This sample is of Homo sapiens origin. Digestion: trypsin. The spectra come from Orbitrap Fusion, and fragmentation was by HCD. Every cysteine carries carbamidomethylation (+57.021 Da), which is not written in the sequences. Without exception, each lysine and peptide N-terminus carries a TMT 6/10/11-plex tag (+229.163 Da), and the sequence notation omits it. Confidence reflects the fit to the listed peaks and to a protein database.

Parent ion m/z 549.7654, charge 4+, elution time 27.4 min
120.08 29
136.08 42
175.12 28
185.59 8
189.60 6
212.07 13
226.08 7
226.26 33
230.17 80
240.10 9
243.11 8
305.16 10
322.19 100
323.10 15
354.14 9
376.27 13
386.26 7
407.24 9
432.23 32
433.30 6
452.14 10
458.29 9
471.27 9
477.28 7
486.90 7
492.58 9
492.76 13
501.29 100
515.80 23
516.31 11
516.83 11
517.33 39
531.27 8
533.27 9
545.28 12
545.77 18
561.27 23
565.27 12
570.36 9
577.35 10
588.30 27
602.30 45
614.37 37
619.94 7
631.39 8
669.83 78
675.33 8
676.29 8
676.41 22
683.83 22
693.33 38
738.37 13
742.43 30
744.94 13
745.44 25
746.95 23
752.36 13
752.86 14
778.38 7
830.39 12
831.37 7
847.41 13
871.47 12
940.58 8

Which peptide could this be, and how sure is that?
SDEFRPQNYHQQDFR (confidence 0.99)

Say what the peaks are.
mz,ion
322.19,y2
230.17,tag ion
602.30,b8++
136.08,imm Y
693.33,y5
432.23,b2
120.08,imm F
175.12,y1
561.27,b3
683.83,b9++
752.86,b10++ iso1
752.36,b10++
847.41,b5-NH3
545.28,b7++
565.27,y4
830.39,y6
305.16,y2-NH3

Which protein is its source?
Chromodomain-helicase-DNA-binding protein 2 (CHD2, O14647), residues 1728 to 1742.